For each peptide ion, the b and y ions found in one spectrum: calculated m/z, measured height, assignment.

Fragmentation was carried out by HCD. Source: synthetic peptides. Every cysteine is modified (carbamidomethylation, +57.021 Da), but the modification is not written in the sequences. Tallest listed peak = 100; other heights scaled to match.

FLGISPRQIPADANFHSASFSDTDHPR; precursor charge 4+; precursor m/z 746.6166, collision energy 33
175.12  60 = y1,
261.16  37 = b2,
272.17  33 = y2,
313.16  7 = y5 2+,
318.18  17 = b3,
409.23  100 = y3,
610.27  6 = y11 2+,
625.31  30 = y5,
678.80  23 = y12 2+,
740.33  11 = y6,
844.87  6 = y15 2+,
851.73  6 = y23 3+,
889.43  6 = y24 3+,
899.51  9 = b8,
908.44  30 = y25 3+,
946.13  7 = y26 3+,
974.43  16 = y8,
986.43  17 = y18 2+,
1005.51  5 = b19 2+,
1012.59  7 = b9,
1061.46  29 = y9,
1132.50  29 = y10,
1219.53  52 = y11,
1356.59  16 = y12

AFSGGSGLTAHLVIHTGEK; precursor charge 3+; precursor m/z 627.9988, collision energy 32
147.11  3 = y1,
167.09  4 = y3 2+,
219.11  31 = b2,
276.16  1 = y2,
306.14  3 = b3,
333.18  8 = y3,
434.22  13 = y4,
517.29  6 = y9 2+,
552.81  2 = y10 2+,
571.28  14 = y5,
603.34  9 = y11 2+,
659.88  5 = y12 2+,
684.37  11 = y6,
688.39  13 = y13 2+,
731.90  10 = y14 2+,
760.41  17 = y15 2+,
783.44  13 = y7,
788.93  35 = y16 2+,
832.44  100 = y17 2+,
896.52  13 = y8,
905.98  2 = y18 2+,
1033.58  12 = y9,
1104.62  7 = y10,
1205.66  9 = y11,
1375.77  1 = y13

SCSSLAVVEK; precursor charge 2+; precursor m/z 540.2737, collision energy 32
147.11  13 = y1,
248.07  45 = b2,
276.16  14 = y2,
329.71  1 = y6 2+,
335.10  6 = b3,
375.22  28 = y3,
422.13  1 = b4,
474.29  16 = y4,
496.76  6 = y9 2+,
545.33  26 = y5,
606.26  1 = b6,
658.41  15 = y6,
705.32  1 = b7,
745.45  30 = y7,
832.48  100 = y8,
992.51  1 = y9